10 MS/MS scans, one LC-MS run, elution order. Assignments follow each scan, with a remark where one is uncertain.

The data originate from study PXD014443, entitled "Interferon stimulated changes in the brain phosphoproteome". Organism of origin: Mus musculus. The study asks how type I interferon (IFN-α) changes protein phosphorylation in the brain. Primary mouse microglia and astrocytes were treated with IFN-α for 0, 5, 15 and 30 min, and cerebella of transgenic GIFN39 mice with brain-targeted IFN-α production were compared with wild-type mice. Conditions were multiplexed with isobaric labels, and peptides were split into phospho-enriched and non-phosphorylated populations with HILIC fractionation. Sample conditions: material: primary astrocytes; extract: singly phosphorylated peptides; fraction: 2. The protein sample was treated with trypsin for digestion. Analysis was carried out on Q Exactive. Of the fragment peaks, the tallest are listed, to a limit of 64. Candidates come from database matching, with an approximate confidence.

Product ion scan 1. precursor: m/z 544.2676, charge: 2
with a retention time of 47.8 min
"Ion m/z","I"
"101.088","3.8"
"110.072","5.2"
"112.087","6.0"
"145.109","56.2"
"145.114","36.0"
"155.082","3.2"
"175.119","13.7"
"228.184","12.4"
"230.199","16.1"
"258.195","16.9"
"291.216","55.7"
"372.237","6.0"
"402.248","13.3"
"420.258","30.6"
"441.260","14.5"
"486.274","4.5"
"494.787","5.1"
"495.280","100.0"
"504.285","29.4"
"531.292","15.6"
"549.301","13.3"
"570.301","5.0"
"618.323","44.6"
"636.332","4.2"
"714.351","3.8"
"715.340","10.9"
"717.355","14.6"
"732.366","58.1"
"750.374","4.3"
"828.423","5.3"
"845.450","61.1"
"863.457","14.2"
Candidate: [iTRAQ4plex]-GLS[Phospho]GEEK[iTRAQ4plex]
Probability: 45%
Other possibilities: [iTRAQ4plex]-LGS[Phospho]GEEK[iTRAQ4plex] - 10%
These differ by one swap of neighbours.
What each peak is (first sequence): 145.109 intact tag, 291.216 y1, 402.248 y2-H2O, 420.258 y2, 441.260 b4-H3PO4, 495.280 prec-H3PO4++, 531.292 y3-H2O, 549.301 y3, 570.301 b5-H3PO4

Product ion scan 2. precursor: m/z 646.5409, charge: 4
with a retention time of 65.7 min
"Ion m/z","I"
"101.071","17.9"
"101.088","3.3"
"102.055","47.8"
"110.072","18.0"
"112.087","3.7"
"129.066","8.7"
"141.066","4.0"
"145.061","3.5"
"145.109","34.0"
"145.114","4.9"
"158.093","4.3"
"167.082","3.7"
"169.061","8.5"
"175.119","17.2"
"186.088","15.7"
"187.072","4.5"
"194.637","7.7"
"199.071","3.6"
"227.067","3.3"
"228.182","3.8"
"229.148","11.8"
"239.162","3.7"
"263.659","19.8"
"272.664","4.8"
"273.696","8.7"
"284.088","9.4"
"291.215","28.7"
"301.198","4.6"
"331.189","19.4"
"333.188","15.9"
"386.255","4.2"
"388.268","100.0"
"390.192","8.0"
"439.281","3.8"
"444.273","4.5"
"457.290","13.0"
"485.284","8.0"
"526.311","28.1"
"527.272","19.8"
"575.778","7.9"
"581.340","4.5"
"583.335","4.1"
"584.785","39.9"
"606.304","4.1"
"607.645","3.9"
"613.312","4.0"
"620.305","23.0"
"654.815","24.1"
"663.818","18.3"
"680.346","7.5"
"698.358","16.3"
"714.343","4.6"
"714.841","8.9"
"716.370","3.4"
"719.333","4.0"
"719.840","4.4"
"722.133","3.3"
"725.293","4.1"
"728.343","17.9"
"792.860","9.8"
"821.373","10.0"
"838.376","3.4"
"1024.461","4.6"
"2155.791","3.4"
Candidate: no peptide assigned

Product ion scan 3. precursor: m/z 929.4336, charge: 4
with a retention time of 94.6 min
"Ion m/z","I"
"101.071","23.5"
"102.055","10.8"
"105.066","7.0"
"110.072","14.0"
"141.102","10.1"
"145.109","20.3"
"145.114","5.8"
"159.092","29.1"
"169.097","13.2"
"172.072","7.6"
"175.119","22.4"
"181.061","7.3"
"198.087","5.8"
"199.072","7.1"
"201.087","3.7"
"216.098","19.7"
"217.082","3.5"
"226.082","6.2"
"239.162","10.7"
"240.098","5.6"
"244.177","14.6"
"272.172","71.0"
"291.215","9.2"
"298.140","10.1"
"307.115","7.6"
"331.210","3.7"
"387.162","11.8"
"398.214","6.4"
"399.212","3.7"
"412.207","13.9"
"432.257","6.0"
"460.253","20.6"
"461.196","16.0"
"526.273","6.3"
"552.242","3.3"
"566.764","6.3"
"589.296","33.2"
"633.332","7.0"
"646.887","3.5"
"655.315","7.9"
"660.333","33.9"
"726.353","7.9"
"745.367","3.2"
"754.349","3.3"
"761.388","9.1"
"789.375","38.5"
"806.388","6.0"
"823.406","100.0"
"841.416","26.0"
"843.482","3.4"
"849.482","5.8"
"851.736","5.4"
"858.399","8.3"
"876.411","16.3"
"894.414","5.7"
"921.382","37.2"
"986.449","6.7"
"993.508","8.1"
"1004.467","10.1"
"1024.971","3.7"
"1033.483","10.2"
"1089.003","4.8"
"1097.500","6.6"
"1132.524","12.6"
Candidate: no reliable match

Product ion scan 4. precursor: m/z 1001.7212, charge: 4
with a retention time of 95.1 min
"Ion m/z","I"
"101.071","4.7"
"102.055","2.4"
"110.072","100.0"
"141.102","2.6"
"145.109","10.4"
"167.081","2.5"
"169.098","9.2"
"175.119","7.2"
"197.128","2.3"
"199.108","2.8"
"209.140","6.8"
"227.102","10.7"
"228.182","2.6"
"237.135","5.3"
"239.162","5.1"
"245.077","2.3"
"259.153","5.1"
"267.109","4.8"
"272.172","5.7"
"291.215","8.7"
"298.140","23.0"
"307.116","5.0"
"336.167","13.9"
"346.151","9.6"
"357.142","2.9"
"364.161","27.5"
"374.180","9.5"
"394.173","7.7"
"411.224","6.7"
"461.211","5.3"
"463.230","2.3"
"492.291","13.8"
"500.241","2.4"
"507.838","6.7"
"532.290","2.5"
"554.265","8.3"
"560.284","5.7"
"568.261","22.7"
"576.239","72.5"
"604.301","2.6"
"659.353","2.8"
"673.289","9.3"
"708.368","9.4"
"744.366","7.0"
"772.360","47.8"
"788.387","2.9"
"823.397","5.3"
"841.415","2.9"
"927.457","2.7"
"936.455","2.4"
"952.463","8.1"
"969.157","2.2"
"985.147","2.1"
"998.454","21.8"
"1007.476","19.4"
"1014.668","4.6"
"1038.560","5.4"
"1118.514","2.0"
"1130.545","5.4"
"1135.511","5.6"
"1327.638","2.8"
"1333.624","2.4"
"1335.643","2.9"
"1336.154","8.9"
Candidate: none found

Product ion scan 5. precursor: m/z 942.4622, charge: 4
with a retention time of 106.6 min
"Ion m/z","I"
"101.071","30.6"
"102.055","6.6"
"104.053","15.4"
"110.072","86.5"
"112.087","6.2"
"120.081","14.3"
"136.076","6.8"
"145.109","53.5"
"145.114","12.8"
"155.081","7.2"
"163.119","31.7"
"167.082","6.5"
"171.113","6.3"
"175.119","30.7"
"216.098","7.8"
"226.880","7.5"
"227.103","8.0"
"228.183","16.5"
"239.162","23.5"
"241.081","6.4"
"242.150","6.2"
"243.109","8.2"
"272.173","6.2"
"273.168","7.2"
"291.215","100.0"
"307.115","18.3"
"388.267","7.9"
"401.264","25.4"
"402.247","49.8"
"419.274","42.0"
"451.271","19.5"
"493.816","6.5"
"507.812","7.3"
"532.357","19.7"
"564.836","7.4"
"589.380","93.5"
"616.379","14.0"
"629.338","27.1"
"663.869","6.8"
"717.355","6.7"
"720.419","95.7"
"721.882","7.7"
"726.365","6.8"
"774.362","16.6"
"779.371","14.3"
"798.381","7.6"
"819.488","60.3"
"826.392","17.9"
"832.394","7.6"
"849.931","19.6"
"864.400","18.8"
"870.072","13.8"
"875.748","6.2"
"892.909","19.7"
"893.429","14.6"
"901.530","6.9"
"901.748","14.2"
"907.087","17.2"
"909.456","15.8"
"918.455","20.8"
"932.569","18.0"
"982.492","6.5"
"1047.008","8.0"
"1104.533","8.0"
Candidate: unassigned

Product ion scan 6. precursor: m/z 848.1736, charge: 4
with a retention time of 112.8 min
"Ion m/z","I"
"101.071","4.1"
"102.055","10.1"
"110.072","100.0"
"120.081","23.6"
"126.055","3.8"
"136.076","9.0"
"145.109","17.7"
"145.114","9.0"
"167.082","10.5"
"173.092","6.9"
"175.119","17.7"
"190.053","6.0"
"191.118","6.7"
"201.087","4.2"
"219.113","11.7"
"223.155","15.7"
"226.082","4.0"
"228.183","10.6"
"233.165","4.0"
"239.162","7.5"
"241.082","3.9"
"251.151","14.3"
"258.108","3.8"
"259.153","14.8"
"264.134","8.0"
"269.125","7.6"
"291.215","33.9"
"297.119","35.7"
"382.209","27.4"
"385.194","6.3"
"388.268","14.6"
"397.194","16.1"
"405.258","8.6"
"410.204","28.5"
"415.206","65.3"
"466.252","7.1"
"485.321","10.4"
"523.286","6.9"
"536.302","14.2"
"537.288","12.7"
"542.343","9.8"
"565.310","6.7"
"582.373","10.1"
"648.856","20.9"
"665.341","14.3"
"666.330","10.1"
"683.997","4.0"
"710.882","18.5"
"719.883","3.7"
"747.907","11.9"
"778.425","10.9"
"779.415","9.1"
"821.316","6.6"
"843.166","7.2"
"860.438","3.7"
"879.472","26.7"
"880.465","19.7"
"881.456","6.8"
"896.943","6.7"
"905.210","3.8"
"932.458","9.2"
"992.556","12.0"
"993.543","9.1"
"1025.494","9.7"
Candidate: none found

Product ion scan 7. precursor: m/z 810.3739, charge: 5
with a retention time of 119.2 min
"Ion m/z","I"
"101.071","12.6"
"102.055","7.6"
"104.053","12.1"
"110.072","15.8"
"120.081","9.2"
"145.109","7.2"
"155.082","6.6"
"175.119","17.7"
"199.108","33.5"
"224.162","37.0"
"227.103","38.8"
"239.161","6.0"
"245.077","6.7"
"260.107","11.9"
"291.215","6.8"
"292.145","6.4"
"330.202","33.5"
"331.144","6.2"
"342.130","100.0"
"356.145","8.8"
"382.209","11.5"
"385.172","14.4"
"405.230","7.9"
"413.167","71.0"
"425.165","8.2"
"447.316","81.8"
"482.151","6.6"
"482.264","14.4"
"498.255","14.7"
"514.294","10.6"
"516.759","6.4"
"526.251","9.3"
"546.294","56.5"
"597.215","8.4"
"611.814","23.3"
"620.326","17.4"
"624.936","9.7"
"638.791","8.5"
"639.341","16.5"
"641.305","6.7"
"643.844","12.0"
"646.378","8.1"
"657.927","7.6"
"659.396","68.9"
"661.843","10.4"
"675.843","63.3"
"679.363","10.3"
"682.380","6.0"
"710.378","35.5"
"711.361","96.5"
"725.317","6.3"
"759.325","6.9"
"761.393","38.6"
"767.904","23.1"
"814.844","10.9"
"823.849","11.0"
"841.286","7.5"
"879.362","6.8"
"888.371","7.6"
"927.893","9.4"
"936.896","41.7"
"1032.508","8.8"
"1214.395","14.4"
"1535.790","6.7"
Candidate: no confident match

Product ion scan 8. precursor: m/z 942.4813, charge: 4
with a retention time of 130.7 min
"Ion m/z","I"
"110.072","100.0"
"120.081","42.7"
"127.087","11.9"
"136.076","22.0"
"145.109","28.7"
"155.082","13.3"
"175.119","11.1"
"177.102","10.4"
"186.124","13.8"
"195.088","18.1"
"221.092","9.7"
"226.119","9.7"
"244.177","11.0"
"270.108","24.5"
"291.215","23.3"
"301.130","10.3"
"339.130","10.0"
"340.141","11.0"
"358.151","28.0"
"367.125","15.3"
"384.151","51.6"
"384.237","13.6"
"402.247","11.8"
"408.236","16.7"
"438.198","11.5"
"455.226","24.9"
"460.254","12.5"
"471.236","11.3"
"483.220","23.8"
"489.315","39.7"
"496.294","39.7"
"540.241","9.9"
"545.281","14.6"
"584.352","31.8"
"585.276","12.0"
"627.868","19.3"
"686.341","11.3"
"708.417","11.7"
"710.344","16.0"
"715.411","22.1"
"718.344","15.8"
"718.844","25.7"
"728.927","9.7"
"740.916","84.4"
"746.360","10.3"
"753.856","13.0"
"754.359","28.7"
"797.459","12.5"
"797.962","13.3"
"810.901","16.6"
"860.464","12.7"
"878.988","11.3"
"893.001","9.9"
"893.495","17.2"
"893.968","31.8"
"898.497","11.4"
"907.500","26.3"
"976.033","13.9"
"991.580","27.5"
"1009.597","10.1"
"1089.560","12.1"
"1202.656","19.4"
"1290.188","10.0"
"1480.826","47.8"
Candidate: no confident match

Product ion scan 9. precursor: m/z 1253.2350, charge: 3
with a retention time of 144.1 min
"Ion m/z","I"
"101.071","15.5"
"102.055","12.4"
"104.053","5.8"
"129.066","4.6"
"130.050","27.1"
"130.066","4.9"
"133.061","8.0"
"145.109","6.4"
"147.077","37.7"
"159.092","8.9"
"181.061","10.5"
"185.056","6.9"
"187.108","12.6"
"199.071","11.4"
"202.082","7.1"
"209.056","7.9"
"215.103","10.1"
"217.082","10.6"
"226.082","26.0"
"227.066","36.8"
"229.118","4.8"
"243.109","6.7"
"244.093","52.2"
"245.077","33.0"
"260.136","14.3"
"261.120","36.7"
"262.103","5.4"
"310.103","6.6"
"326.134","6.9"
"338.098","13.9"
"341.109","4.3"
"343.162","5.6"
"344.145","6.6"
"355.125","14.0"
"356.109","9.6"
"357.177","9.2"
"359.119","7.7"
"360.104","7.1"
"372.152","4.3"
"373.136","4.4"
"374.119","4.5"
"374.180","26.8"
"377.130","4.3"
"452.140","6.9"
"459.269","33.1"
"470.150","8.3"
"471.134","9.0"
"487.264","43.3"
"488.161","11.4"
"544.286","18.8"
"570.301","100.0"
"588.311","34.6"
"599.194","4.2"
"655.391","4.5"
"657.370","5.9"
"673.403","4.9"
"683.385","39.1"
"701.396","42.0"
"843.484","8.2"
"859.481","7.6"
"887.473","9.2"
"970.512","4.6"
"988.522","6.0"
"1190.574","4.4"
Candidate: [Acetyl]-SSSTSC[Carbamidomethyl]PIPGC[Carbamidomethyl]RDQLPDGYSTTPGGTLYATTPGGTR
Probability: 50%
What each peak is: 101.071 Q immonium, 102.055 a1, 130.050 b1, 199.071 b2-H2O, 217.082 b2, 357.177 DQL internal, 487.264 y5, 570.301 y6-H2O, 588.311 y6

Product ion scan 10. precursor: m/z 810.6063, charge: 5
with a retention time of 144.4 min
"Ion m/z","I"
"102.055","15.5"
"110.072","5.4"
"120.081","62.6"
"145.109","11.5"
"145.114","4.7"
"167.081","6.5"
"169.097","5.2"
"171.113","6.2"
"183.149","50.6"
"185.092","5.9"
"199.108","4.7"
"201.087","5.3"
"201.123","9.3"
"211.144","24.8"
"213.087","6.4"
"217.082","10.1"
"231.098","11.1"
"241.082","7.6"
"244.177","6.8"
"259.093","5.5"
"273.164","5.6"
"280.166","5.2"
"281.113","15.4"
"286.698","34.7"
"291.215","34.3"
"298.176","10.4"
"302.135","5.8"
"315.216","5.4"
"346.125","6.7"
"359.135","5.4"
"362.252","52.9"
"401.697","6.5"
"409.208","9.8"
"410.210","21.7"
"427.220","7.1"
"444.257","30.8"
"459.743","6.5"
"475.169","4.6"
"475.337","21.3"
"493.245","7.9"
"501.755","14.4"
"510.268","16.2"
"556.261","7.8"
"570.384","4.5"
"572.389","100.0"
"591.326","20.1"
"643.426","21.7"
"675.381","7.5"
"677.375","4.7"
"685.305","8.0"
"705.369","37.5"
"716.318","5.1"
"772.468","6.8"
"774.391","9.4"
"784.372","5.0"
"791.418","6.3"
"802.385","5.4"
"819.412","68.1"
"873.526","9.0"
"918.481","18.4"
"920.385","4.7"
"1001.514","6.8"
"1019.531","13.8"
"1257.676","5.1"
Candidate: not identified